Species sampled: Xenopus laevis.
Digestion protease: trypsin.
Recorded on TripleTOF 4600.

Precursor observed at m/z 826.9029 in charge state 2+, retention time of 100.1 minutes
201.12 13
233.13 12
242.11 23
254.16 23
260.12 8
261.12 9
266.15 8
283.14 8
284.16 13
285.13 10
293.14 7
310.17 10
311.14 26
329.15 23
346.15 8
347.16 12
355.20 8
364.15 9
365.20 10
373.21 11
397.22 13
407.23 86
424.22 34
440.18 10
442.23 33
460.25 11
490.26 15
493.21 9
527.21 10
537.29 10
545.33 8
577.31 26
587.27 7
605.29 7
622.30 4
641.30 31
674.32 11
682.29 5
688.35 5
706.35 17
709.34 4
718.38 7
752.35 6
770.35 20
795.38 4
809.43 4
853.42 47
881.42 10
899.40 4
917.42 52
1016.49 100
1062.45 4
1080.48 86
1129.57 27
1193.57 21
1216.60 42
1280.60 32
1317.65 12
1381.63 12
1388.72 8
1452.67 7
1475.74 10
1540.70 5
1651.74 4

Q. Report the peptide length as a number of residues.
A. Length: 14 residues.

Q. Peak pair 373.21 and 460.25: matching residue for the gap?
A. The gap comes to 87.04. The residue that fits is serine (S), residue mass 87.03.

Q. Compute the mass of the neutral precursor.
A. That works out to 1651.791 Da: (m/z − 1.00728) × 2.

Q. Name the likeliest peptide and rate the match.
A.
- ISATSIYFESM(ox)PYK: confident

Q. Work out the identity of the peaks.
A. [(201.12, "b2"), (254.16, "b3-H2O"), (310.17, "y2"), (347.16, "int(SATS)"), (355.20, "b4-H2O"), (364.15, "int(FES)"), (373.21, "b4"), (407.23, "y3"), (442.23, "b5-H2O"), (460.25, "b5"), (641.30, "y5"), (718.38, "b7-H2O"), (770.35, "y6"), (853.42, "y7-CH4SO"), (899.40, "y7-H2O"), (917.42, "y7"), (1062.45, "y8-H2O"), (1080.48, "y8"), (1129.57, "y9-CH4SO"), (1193.57, "y9"), (1216.60, "y10-CH4SO"), (1280.60, "y10"), (1317.65, "y11-CH4SO"), (1381.63, "y11"), (1452.67, "y12")]